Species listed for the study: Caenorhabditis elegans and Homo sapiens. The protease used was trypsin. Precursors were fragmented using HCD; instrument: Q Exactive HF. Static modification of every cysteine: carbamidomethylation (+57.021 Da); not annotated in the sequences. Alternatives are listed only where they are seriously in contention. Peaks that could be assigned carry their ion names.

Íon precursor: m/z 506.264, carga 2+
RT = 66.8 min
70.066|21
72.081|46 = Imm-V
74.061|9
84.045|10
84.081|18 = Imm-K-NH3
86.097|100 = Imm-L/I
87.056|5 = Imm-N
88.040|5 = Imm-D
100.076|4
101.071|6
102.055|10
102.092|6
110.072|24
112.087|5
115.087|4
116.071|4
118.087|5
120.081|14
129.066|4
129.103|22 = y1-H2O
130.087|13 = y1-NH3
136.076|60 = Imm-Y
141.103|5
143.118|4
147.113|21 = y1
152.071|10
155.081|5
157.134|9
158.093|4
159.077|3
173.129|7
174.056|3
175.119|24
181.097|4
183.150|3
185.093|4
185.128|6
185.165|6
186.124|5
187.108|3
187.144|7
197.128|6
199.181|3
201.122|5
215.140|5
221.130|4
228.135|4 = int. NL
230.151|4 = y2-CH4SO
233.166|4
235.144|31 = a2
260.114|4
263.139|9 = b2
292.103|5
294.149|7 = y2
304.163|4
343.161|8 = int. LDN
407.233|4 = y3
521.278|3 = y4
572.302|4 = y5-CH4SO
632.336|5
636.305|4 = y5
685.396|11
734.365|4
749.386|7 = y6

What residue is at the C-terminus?
It is lysine (K).

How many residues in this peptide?
The peptide is 8 residues long.

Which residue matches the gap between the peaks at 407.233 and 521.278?
Subtraction gives 114.045, which matches the residue mass of asparagine (N) (114.043).

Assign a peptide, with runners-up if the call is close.
VYLDNLM(ox)K (prob. 99%)